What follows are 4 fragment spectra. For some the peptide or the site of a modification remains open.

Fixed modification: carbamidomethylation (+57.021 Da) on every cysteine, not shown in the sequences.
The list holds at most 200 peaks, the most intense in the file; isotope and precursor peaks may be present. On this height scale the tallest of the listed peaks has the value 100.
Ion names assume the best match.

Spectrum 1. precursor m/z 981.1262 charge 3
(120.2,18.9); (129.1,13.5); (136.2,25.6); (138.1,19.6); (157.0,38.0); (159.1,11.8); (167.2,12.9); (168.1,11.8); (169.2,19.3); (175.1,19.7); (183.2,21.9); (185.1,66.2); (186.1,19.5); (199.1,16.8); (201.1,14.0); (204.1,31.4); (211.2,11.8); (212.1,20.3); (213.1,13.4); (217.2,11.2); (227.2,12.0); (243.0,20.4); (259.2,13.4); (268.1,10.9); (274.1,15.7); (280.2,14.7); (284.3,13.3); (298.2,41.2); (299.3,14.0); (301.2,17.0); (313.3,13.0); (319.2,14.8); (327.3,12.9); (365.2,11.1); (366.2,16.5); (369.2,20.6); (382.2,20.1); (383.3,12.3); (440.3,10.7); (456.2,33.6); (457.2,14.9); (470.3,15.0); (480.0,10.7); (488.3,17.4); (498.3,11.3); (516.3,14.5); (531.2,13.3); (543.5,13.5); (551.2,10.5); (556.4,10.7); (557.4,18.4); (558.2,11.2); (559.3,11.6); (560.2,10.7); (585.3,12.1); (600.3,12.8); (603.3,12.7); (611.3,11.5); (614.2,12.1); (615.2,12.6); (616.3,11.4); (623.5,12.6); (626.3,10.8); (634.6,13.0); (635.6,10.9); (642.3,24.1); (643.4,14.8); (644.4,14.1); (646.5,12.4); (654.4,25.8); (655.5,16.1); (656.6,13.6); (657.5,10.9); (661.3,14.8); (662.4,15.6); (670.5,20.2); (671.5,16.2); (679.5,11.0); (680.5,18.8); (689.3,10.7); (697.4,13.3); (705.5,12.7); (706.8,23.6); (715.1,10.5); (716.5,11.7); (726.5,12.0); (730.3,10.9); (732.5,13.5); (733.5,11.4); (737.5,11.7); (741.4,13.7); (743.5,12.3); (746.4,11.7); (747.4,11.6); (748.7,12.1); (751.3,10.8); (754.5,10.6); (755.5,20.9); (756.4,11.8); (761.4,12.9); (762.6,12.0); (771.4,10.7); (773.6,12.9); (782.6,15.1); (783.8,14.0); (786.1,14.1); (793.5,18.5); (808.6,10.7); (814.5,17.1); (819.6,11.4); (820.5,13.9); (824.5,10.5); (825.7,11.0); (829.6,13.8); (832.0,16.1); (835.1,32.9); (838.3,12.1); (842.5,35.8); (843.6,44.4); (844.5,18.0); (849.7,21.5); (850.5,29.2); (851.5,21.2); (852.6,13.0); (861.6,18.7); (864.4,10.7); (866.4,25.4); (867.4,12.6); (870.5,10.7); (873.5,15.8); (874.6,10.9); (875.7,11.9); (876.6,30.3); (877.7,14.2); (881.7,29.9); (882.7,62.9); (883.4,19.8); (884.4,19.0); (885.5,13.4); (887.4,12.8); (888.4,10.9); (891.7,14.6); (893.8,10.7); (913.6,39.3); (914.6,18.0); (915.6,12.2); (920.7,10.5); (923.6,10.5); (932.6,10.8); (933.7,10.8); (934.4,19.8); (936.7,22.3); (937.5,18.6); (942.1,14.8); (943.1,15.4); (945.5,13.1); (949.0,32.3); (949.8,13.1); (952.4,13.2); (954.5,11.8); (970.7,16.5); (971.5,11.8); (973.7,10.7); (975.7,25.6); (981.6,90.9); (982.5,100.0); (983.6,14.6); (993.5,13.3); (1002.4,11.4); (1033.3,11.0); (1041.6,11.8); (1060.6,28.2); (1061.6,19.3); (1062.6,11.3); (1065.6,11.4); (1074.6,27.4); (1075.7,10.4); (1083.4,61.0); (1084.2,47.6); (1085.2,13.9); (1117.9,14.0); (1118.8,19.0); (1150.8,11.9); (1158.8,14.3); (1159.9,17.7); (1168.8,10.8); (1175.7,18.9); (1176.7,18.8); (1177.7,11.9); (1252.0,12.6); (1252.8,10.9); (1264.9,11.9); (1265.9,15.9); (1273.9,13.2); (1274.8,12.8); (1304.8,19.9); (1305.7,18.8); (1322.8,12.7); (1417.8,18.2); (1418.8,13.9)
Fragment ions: Imm-F at 120.2, a2 or y1-H2O at 157.0, Imm-W at 159.1, y1 at 175.1, b2 at 185.1, b3-H2O at 280.2, b3 at 298.2, y3-H2O at 301.2, y3 at 319.2, y4 at 456.2, y5 at 642.3, y6 at 755.5, y6 13C at 756.4, b15(2+) at 819.6, y7-H2O at 824.5, y7 at 842.5, y15(2+) at 891.7, y8 at 913.6, y8 13C at 914.6, y16(2+) at 942.1, p-H3PO4(3+) at 949.0, y17(2+) at 970.7, y9 at 1060.6, y9 13C at 1061.6, y19(2+) at 1083.4, b21(2+) at 1150.8, y10 at 1175.7, y23(2+) at 1322.8, y12 at 1417.8, y12 13C at 1418.8
Rank 1: SPLPNTS[Phospho]PQGTNHLIEDFASLWHSGR (probable, 90%); else SPLPNT[Phospho]SPQGTNHLIEDFASLWHSGR (outside chance, 10%)
The fragments leave the site open.
Order not fixed by the main ion series: S1-P2, P4-S7, P8-Q9, N12-L14, S24-G25

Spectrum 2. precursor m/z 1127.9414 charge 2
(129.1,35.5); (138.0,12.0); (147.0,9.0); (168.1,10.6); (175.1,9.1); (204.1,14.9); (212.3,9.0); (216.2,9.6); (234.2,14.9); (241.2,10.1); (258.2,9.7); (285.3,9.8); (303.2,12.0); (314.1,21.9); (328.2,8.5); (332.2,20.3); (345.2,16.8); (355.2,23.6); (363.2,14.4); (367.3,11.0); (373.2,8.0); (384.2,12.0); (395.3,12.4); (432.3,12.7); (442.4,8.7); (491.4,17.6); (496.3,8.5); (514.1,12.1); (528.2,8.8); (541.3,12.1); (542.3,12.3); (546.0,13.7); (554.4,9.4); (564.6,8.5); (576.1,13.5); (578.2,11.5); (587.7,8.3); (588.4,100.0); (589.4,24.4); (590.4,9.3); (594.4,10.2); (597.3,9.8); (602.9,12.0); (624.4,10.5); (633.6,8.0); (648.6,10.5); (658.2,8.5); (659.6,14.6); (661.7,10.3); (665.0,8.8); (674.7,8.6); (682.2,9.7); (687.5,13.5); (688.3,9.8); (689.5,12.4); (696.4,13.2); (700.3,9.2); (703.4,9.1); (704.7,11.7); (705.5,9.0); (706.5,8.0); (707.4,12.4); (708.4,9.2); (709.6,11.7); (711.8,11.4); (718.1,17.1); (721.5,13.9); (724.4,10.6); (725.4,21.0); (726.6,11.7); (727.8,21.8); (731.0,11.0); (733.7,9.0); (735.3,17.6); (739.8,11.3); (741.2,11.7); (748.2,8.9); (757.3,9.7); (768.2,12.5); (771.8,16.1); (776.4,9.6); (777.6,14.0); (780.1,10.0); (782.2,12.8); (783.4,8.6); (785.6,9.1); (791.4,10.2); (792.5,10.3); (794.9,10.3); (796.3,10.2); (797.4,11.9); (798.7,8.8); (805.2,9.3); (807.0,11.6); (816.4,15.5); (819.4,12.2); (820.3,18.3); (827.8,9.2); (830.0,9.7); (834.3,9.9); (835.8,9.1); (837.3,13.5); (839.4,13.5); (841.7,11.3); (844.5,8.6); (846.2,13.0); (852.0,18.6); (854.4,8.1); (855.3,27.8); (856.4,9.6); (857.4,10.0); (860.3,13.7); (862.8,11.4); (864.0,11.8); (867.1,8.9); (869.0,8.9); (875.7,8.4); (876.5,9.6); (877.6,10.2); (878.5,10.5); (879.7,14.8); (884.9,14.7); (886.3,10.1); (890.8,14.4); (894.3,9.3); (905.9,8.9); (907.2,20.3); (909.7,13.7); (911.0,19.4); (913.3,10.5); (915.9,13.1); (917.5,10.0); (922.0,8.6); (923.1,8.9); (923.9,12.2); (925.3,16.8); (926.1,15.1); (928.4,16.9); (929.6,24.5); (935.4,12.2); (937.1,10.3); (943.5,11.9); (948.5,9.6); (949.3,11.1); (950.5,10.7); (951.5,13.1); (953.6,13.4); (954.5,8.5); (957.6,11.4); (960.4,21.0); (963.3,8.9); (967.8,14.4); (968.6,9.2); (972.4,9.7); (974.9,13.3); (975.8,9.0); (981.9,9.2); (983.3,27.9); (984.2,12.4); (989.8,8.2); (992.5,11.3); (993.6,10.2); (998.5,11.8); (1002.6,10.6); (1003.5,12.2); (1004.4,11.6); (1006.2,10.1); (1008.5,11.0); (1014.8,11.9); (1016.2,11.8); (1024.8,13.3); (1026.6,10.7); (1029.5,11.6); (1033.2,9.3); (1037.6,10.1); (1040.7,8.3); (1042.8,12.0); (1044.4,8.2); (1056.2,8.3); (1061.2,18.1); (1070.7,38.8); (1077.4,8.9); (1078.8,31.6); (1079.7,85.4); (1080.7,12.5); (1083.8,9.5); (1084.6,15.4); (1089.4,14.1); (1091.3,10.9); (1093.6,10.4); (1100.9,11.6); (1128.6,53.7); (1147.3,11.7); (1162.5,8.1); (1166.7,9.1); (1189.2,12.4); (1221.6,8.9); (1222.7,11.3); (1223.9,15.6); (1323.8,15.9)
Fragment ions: y1-H2O at 129.1, y1 or a2 at 147.0, b2 at 175.1, y2 at 234.2, b3-H2O at 285.3, b3 at 303.2, y3 at 363.2, b4 at 432.3, y4 at 491.4, y5 at 588.4, y5 13C at 589.4, y6 at 725.4, y6 13C at 726.6, b8-H2O at 816.4, y7 at 839.4, b9 at 935.4, b10 at 992.5, p-H3PO4(2+) at 1078.8
Rank 1: SSQESGEETGS[Phospho]QENHPQESK (probable, 85%); else SSQESGEET[Phospho]GSQENHPQESK (outside chance, 10%)
The fragments leave the site open.
Order not fixed by the main ion series: S5-T9, S11-E13, S19-K20

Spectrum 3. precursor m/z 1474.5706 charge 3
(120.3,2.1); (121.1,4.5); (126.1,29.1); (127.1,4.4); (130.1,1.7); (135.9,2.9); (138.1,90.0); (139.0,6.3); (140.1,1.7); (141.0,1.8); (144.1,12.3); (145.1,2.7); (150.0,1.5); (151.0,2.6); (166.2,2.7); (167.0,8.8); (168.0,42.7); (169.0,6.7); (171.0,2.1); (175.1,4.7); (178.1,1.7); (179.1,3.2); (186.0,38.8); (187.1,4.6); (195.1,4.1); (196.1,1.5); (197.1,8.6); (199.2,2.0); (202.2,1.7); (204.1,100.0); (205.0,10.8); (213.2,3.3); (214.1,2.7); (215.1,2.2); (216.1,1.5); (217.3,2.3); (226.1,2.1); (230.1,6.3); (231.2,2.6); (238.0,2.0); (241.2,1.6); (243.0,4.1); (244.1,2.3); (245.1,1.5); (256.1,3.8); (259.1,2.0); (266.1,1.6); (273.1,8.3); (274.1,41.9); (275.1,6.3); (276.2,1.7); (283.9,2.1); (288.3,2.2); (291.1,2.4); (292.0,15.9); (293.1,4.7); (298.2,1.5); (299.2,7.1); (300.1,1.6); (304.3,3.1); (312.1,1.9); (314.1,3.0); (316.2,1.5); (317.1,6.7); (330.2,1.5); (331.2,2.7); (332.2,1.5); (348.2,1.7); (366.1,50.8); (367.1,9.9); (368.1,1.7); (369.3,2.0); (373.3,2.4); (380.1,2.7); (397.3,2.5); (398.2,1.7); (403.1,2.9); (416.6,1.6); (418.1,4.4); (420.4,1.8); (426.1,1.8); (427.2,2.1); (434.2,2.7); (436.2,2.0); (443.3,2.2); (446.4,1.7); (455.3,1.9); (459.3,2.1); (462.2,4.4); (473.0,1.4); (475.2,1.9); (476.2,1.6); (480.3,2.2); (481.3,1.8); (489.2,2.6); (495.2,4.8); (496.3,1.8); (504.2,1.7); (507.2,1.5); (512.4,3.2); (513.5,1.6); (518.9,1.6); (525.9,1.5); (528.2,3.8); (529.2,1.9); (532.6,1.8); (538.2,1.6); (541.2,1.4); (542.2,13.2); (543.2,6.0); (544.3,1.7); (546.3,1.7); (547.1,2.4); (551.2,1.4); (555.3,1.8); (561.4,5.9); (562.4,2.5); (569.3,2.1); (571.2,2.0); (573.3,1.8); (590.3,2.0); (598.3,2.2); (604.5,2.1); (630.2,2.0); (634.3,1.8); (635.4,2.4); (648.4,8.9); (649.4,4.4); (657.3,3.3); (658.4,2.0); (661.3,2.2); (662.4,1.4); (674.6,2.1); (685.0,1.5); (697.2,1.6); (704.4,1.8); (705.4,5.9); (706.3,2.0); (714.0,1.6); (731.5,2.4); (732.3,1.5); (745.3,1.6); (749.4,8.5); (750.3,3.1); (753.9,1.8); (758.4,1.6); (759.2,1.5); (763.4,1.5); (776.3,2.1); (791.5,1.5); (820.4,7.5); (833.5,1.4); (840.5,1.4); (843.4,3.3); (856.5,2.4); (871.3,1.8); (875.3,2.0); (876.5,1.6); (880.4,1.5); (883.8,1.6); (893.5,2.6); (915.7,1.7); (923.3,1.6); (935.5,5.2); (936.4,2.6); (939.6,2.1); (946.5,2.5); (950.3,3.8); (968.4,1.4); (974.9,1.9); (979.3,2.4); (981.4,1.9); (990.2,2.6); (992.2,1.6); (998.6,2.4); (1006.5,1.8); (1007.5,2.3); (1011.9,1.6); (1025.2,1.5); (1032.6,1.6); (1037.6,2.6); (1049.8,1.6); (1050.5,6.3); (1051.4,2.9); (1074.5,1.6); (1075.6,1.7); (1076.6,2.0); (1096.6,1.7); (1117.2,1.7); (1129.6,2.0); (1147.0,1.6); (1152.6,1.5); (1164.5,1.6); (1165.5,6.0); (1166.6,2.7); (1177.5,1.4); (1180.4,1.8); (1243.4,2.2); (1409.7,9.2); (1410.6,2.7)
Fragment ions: -
Rank 1: none found

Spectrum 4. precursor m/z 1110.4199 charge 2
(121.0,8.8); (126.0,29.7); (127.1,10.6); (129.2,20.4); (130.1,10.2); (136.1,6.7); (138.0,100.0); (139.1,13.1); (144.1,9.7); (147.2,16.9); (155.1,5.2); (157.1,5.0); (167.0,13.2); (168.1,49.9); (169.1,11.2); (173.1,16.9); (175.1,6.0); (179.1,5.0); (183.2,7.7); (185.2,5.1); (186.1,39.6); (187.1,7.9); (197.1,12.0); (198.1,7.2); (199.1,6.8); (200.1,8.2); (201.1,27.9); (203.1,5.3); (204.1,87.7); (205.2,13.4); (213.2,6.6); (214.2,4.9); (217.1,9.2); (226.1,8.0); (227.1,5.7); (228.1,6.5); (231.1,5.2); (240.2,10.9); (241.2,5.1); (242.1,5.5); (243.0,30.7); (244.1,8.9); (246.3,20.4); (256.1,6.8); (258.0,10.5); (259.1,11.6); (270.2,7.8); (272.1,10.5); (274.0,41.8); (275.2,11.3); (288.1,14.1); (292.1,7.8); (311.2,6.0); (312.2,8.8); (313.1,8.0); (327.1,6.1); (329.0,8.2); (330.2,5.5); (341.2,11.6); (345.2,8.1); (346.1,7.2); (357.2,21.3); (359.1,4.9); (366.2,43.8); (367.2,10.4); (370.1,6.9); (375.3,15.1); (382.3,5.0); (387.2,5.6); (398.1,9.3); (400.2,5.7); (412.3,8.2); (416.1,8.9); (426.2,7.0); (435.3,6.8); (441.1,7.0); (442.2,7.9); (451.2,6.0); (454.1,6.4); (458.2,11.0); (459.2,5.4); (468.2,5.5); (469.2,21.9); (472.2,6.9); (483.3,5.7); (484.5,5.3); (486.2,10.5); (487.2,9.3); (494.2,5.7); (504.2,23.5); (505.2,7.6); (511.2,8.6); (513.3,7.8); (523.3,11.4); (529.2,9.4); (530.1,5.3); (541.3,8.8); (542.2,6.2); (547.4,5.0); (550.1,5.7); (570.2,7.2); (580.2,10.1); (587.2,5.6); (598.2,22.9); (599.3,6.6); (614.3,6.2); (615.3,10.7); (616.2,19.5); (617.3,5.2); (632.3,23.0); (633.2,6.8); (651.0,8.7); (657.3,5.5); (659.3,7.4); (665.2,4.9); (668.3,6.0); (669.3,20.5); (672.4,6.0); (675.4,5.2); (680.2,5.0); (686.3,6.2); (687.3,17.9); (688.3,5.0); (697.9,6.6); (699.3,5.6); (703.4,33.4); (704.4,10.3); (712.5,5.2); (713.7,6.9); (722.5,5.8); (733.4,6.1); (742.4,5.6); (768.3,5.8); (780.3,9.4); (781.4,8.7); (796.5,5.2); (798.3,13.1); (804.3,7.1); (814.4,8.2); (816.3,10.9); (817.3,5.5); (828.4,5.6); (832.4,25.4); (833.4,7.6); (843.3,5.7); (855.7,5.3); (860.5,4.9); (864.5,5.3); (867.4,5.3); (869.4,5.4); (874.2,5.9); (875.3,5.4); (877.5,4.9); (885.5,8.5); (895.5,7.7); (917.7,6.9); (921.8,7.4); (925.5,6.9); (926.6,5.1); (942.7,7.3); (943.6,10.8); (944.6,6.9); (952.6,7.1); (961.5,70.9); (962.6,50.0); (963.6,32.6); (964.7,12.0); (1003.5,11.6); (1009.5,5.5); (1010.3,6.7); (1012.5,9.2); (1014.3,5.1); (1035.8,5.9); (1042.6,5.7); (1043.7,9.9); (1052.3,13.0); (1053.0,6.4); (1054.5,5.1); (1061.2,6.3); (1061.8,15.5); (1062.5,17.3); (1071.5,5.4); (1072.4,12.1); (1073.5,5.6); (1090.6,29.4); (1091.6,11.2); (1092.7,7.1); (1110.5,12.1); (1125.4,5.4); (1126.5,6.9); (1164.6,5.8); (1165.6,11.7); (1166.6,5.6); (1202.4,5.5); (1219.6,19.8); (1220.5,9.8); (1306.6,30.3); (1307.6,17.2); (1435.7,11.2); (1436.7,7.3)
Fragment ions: y1-H2O at 129.2, y1 at 147.2, a2 at 173.1, b2-H2O at 183.2, b2 at 201.1, y2 at 246.3, b3-H2O at 270.2, b3 at 288.1, y3-H2O or b4-H2O at 357.2, y3 at 375.3, b5-H2O at 472.2, y4 at 504.2, y4 13C at 505.2, y5-H2O at 614.3, b7-H3PO4 at 616.2, b7-H3PO4 13C at 617.3, y5 at 632.3, y5 13C at 633.2, b6 at 657.3, b8-H3PO4 at 687.3, b8-H3PO4 13C at 688.3, y6 at 703.4, y6 13C at 704.4, y7-H2O at 814.4, b9-H3PO4 at 816.3, b9-H3PO4 13C at 817.3, y7 at 832.4, y7 13C at 833.4, y8 at 961.5, y8 13C at 962.6, y9 at 1090.6, y9 13C at 1091.6, y10 at 1219.6, y10 13C at 1220.5, y11 at 1306.6, y11 13C at 1307.6, y12 at 1435.7, y12 13C at 1436.7
Rank 1: AESSDS[Phospho]GAESEEEEAQEEVK (uncertain, 60%); else AESS[Phospho]DSGAESEEEEAQEEVK (outside chance, 30%); else AES[Phospho]SDSGAESEEEEAQEEVK (outside chance, 10%)
The fragments leave the site open.

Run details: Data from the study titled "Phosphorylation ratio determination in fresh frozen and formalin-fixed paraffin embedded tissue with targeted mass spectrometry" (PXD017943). Sample: Homo sapiens. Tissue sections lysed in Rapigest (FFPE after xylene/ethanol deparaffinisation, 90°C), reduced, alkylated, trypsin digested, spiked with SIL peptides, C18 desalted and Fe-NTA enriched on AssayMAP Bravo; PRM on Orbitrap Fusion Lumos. Run on Orbitrap Fusion Lumos. Fragment masses are of low resolution, good to about 0.5 m/z.